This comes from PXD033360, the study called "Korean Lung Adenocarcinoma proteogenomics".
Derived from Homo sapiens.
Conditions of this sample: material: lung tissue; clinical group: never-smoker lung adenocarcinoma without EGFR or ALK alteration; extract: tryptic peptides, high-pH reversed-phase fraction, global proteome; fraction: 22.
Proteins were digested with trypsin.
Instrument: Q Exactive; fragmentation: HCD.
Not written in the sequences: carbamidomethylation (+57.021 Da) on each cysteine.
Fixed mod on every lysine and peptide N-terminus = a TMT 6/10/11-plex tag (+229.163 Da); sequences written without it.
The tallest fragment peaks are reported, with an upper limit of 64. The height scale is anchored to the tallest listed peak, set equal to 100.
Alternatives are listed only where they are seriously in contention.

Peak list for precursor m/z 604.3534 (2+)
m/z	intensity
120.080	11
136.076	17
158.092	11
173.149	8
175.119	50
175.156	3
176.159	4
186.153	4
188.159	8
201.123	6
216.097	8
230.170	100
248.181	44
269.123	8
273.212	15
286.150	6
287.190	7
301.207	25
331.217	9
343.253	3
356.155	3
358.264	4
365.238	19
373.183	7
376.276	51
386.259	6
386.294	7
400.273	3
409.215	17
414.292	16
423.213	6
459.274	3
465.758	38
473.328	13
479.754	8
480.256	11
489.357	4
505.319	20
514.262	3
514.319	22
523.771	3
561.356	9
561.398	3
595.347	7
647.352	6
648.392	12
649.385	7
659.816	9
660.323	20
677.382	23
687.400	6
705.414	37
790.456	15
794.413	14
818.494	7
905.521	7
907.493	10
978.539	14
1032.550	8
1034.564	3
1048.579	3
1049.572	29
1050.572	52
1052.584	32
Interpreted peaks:
* 175.119 = y1
* 647.352 = y6
* 794.413 = y7
* 907.493 = y8
* 301.207 = b1
* 414.292 = b2
* 561.356 = b3
* 648.392 = b4
* 705.414 = b5
* 818.494 = b6
* 905.521 = b7
* 158.092 = y1-NH3
* 286.150 = y2-NH3
* 373.183 = y3-NH3
* 687.400 = b5-H2O
* 273.212 = a1
* 386.294 = a2
* 595.347 = precursor-H2O²⁺
* 120.080 = immonium F
* 230.170 = whole tag
Best match: AIFSGISQR
Probability: 0.99
Also possible: none
Molecular formula: C51[13C]4H91N14[15N]O15 | Calculated mass: 1206.6924 Da | Precursor error: -0.1 ppm | Share of listed intensity explained: 39% | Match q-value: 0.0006 | Source protein: Histone-lysine N-methyltransferase 2D (KMT2D, O14686) | Position in protein: 163-171 | Residues whose order the peaks leave open: none